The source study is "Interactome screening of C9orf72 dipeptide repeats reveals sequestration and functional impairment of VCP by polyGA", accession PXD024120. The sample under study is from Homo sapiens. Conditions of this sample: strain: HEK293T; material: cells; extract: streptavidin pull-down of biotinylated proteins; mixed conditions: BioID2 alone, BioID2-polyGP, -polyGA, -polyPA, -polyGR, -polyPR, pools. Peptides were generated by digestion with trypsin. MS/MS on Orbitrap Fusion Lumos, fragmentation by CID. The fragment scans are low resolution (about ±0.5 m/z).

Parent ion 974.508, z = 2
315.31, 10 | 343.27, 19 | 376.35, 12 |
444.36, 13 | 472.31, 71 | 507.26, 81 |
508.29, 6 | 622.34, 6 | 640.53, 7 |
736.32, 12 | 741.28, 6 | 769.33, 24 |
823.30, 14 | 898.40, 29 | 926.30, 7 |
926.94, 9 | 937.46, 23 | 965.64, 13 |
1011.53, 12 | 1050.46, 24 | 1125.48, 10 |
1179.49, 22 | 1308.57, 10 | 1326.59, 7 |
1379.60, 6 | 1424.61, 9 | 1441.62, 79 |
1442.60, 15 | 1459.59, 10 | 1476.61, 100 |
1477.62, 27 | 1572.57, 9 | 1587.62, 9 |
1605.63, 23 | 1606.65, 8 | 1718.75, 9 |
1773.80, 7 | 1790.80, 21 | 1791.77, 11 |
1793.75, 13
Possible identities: {"(+229.16)-IEPAEELNSNDMK(+229.16)": "very strong, 99%"}
Formula: C77[13C]8H140N18[15N]2O29S | Theoretical neutral mass: 1947.0025 Da | Bond coverage: 12 of 12 | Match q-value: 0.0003 | Taxon: Homo sapiens
Interpreted peaks: [(315.31, "a1+"), (343.27, "b1+"), (376.35, "y1+"), (444.36, "a2+"), (472.31, "b2+"), (507.26, "y2+"), (508.29, "y2+ isotope"), (736.32, "y4+"), (741.28, "a5+"), (769.33, "b5+"), (823.30, "y5+"), (898.40, "b6+"), (937.46, "y6+"), (965.64, "precursor-H2O++"), (1011.53, "b7+"), (1050.46, "y7+"), (1125.48, "b8+"), (1179.49, "y8+"), (1308.57, "y9+"), (1326.59, "b10+"), (1379.60, "y10+"), (1424.61, "b11-NH3+"), (1441.62, "b11+"), (1442.60, "b11+ isotope"), (1459.59, "y11-NH3+"), (1476.61, "y11+"), (1477.62, "y11+ isotope"), (1572.57, "b12+"), (1587.62, "y12-H2O+"), (1605.63, "y12+"), (1606.65, "y12+ isotope")]